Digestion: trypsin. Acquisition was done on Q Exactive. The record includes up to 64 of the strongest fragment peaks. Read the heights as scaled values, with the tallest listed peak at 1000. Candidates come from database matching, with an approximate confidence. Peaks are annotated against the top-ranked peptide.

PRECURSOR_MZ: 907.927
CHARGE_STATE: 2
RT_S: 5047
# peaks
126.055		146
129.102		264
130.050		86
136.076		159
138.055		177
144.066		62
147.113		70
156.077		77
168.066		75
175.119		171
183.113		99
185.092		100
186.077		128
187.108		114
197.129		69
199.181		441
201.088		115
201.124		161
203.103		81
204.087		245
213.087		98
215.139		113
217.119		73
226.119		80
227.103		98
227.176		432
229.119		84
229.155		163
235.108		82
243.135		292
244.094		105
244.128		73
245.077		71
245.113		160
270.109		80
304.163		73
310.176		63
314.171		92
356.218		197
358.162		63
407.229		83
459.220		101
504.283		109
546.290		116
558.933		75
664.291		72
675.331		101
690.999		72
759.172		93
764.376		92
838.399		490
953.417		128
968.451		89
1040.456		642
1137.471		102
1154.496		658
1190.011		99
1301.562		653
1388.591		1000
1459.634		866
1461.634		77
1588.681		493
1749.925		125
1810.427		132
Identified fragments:
- imm(Y), 136.08
- y1, 175.12
- a2, 199.18
- int(EA), 201.09
- int(LE-CO), 215.14
- b2, 227.18
- int(SF), 235.11
- int(LE), 243.14
- y2, 304.16
- int(LEA), 314.17
- b3, 356.22
- y4, 546.29
- y5, 675.33
- y6, 838.40
- y7, 953.42
- y8, 1040.46
- y9-NH3, 1137.47
- y9, 1154.50
- y10, 1301.56
- y11, 1388.59
- y12, 1459.63
- y13, 1588.68
Hits:
1. ILEASFNSDYEEIER (secure)
Modifications: none
Matched intensity: 63%
Bond coverage: 12 of 14
Residues whose order the peaks leave open: E12-I13